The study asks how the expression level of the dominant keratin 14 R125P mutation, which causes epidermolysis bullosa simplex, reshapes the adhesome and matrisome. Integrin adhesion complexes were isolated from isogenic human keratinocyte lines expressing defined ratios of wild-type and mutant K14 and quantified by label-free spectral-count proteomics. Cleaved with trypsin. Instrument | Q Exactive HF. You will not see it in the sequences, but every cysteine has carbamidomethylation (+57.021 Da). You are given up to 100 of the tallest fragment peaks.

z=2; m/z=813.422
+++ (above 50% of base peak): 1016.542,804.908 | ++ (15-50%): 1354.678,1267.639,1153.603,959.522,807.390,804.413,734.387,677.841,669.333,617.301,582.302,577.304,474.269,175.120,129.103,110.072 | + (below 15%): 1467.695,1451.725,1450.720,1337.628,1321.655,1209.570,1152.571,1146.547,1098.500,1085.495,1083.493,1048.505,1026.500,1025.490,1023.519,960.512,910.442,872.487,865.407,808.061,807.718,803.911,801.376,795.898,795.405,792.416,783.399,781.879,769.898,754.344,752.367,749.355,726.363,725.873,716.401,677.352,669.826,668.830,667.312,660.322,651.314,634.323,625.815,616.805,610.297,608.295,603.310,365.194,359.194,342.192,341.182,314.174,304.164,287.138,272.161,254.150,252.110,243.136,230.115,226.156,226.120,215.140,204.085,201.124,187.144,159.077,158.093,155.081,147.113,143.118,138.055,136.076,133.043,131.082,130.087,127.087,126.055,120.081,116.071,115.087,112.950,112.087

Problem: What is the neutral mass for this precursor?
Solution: It is 1624.829 Da, since (m/z − 1.00728) × 2 gives that value.

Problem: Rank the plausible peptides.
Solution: SAISNHGSK(+27.99)IEGLER [90%]

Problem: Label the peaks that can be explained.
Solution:
110.072  immonium H
112.087  immonium R-NH3
131.082  a2+
158.093  y1-NH3+
159.077  b2+
175.120  y1+
201.124  internal-IS
215.140  internal-IE-CO
243.136  internal-IE
252.110  internal-NH
254.150  b3-H2O+
272.161  b3+
287.138  y2-NH3+
304.164  y2+
341.182  b4-H2O+
359.194  b4+
474.269  y4+
577.304  y10++
582.302  a6+
603.310  y5+
610.297  b6+
625.815  y11-NH3++
634.323  y11++
667.312  b7+
668.830  y12-H2O++
669.333  y12-NH3++
677.841  y12++
716.401  y6+
725.873  y13-NH3++
726.363  b14++
734.387  y13++
754.344  b8+
769.898  y14++
804.413  p-H2O++
804.908  p-NH3++
872.487  y7+
910.442  b9+
959.522  y8+
1016.542  y9+
1023.519  b10+
1152.571  b11+
1153.603  y10+
1267.639  y11+
1354.678  y12+
1450.720  y13-NH3+
1451.725  b14+

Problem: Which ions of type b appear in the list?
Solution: b2, b3, b4, b6, b7, b8, b9, b10, b11 and b14.

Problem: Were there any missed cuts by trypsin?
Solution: No.